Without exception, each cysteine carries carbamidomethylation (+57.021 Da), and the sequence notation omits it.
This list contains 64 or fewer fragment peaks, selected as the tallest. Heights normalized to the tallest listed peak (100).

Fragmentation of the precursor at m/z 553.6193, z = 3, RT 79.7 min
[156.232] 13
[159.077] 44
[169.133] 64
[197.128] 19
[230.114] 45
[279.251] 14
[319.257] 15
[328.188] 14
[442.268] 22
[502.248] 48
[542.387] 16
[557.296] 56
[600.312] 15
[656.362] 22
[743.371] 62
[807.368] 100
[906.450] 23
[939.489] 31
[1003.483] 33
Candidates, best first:
* TGAIVDVPVGEEM[Oxidation]LGR - 90%
Modifications: oxidation on M13
Theoretical neutral mass: 1657.8345 Da
Error: +0.9 ppm
Explained intensity: 85%
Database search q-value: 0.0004
Species: Hypsibius exemplaris
Measured neutral mass: 1657.836 Da
Fragment assignments: 807.368 = y7 | 169.133 = VP-CO internal | 743.371 = y7-CH4SO | 557.296 = b6 | 502.248 = y9++ | 230.114 = b3 | 159.077 = b2 | 1003.483 = y9 | 939.489 = y9-CH4SO | 656.362 = b7 | 442.268 = b5 | 197.128 = VP internal | 328.188 = IVD internal

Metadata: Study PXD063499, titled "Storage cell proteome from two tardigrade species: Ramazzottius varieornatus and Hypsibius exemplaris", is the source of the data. Species listed for the study: Ramazzottius varieornatus and Hypsibius exemplaris. Digestion: trypsin. Measured on Orbitrap Exploris 480 (HCD).